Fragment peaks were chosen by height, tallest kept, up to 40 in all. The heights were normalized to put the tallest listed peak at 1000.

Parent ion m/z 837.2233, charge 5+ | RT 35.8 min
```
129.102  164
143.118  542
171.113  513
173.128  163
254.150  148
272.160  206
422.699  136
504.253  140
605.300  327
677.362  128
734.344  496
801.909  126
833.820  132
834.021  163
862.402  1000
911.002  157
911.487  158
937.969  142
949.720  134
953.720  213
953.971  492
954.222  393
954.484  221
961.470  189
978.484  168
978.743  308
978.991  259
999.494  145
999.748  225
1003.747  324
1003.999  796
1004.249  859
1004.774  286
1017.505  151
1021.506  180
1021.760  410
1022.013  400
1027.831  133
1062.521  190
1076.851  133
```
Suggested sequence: VATVDVQKLFADYYKTHEAQAEVDKAAQTVQETNNTR (0.90)
Calculated mass: 4181.0665 Da | Mass error: +3.2 ppm | Explained intensity: 40% | Bond coverage: 11 of 36 | Protein: Outer membrane chaperone Skp (OmpH) (Amuc_0405, B2UND1) | Protein positions: 26-62 | Organism: Akkermansia muciniphila | Order not fixed by the main ion series: V1-A2, V4-L9, A11-Q20, A21-Q28, N34-R37
Assigned peaks:
y(4) 504.253
y(5) 605.300
y(6) 734.344
y(7) 862.402
y(8) 961.470
y(9) 1062.521
y(17)++ 937.969
y(27)+++ 1027.831
y(28)+++ 1076.851
b(2) 171.113
b(3) 272.160
y(7)-H2O++ 422.699
b(3)-H2O 254.150
a(2) 143.118
p-NH3^5 833.820
p-NH3^5 iso1 834.021

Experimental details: Taxonomy: Akkermansia muciniphila ATCC BAA-835. Sample details: strain: MucT (ATCC BAA-835); material: cells; medium: basal medium; treatment: vehicle control; time: 12 h. Peptides were generated by digestion with trypsin. Which instrument and fragmentation? Orbitrap Exploris 480 and HCD.